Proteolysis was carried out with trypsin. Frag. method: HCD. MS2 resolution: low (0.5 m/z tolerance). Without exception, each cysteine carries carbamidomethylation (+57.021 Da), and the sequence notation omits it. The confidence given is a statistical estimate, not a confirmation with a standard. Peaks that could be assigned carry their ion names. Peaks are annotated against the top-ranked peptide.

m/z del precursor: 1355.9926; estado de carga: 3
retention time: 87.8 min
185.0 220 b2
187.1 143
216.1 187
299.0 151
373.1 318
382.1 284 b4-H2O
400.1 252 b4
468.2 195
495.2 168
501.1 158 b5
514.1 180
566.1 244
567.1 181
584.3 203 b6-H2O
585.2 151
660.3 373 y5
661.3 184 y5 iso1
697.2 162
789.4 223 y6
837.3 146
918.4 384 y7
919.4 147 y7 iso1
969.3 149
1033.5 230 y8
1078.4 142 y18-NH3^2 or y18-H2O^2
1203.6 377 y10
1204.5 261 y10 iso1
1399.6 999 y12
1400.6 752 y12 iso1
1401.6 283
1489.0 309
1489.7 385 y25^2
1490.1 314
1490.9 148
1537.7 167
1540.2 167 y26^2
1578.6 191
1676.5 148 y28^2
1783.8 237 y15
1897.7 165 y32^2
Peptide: ALSQTTISWTPFQESSEYIISCHPVGIDEEPLQFR
Conf.: fairly confident
Runners-up: n/a
Calculated mass: 4064.9466 Da
Neutral mass: 4064.956 Da
Termini: one end was not made by the enzyme